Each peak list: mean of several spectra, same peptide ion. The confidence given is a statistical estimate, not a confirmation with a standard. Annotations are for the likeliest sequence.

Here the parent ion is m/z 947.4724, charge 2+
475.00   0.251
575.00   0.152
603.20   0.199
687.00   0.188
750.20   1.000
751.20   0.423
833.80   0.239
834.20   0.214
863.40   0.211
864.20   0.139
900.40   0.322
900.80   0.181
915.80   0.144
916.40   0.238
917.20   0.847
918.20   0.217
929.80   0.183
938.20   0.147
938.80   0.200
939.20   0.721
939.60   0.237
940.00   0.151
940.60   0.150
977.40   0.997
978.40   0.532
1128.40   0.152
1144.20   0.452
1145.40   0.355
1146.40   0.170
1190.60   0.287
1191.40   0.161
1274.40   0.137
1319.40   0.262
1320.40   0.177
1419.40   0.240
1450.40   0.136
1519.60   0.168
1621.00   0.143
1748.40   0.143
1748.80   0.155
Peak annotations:
475.00	y4+
575.00	b5+
603.20	y5+
687.00	b6-NH3+
750.20	y6+
751.20	y6+ isotope
833.80	y14++
863.40	y7+
917.20	b8+
918.20	b8+ isotope
938.20	precursor-H2O++
939.20	precursor-NH3++
977.40	y8+
978.40	y8+ isotope
1144.20	b10+
1190.60	y10+
1191.40	y10+ isotope
1274.40	b11-NH3+
1319.40	y11+
1320.40	y11+ isotope
1419.40	b12+
1519.60	y13+
Proposed peptide: NLM(ox)AEENVNIFQSLQK
Probability correct: 99%
Alternatives: none close
Molecular formula: C81H132N22O28S; Calculated monoisotopic mass: 1892.9302 Da; Backbone bonds with an ion: 9 of 15; Stretches of unproven order: N1-L2, A4-E5, N7-V8, S13-K16

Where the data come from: Organism(s): Danio rerio. Spectra were acquired by CID fragmentation. Fragment masses are of low resolution, good to about 0.5 m/z.